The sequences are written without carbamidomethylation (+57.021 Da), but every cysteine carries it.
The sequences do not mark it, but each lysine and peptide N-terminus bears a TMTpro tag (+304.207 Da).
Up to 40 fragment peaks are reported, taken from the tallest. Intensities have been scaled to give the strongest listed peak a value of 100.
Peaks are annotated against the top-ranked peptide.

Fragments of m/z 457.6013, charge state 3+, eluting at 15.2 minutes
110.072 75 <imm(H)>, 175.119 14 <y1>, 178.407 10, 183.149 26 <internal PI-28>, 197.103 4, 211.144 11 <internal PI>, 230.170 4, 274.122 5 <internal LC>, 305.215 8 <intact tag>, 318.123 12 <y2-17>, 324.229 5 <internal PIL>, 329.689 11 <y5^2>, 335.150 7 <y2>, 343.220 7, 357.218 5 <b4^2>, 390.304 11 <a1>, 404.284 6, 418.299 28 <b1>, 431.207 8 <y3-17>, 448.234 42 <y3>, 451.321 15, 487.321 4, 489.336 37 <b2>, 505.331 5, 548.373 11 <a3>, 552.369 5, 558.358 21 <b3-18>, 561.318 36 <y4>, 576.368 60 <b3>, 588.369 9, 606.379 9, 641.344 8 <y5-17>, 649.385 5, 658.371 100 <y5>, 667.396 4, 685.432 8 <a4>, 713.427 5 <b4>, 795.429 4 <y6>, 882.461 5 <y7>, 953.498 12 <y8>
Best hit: IASHPILCR
Assignment confidence: firm, 99%
PTMs: only the fixed ones; Theoretical neutral mass: 1369.7825 Da; Matched intensity: 87%; Bond coverage: 8 of 8; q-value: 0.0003; Protein: Sorting nexin-4 (SNX4, O95219); Location: 165-173; Measured neutral mass: 1369.782 Da; Order not fixed by the main ion series: none

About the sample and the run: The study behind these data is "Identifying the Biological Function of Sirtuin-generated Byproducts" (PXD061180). Species of origin: Homo sapiens. Conditions of this sample: strain: HCT116; material: cell lysate; extract: soluble fraction after 48-58 °C heat gradient; multiplexed treatments: water control, O-acetyl-ADP-ribose, ADP-ribose, nicotinamide, NAD, AMP (1 mM each). Digested with trypsin. Measured on Orbitrap Fusion Lumos (HCD).